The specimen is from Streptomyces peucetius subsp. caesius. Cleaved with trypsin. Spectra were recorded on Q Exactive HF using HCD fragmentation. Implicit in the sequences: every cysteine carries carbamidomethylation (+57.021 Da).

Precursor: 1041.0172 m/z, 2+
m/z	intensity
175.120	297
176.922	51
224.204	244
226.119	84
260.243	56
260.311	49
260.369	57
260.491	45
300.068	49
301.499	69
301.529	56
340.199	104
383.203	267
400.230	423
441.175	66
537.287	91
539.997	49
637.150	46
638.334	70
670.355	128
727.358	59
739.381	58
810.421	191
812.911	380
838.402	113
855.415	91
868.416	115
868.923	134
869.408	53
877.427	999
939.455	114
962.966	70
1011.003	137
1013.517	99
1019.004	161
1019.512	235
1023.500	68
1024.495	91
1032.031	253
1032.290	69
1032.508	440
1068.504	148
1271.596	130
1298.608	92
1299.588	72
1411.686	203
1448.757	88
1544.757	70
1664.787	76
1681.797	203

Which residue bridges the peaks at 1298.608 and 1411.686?
The difference is 113.078, which corresponds to leucine or isoleucine (L/I), residue mass 113.084.

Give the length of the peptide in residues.
18 residues long.

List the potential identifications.
LVDEGRITEEEATTHPQR
Match confidence: secure, 99%

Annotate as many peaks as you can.
175.120 → y1
400.230 → y3
537.287 → y4
638.334 → y5
739.381 → y6
810.421 → y7
939.455 → y8
1068.504 → y9
1298.608 → y11
1411.686 → y12
812.911 → y14(2+)
877.427 → y15(2+)
670.355 → b6
1013.517 → b9
1271.596 → b11
1544.757 → b14
1681.797 → b15
383.203 → y3-NH3
868.416 → y15-H2O(2+)
868.923 → y15-NH3(2+)
1664.787 → b15-NH3
1032.031 → p-H2O(2+)
1032.508 → p-NH3(2+)
226.119 → int PQ